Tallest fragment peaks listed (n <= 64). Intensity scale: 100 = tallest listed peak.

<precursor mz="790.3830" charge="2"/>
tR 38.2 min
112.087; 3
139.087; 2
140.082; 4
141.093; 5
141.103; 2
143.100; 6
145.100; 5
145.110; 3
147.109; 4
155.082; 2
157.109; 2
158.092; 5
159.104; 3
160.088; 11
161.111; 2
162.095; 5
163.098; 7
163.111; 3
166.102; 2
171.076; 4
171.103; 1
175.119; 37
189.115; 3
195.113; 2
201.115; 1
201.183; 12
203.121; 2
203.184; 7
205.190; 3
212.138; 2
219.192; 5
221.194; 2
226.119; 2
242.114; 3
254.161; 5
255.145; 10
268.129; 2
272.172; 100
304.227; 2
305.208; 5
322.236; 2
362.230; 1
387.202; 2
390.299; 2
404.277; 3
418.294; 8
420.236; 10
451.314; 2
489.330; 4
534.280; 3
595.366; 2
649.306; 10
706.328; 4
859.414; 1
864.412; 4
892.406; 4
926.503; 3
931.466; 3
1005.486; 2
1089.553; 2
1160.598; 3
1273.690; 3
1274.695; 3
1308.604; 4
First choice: [+304.2054]-DNDGWLTSDPR
Probability: 0.99
Chemical formula: C60[13C]7H102N19[15N]O24
Monoisotopic mass: 1578.7581 Da
Precursor error: -4.2 ppm
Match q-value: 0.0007
Species: Homo sapiens
Order taken from the database: T7-S8
What each peak is: 272.172 (y2); 175.119 (y1); 255.145 (y2-NH3); 420.236 (b1); 649.306 (b3); 158.092 (y1-NH3); 254.161 (y2-H2O); 864.412 (a5); 706.328 (b4); 1308.604 (b9); 892.406 (b5); 931.466 (y8); 534.280 (b2); 112.087 (Imm-R-NH3); 1005.486 (b6); 157.109 (y1-H2O); 387.202 (y3)

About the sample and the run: The material is from Homo sapiens. Sample conditions: material: uterosacral ligament connective tissue. The digesting enzyme was trypsin. Acquisition instrument: Q Exactive.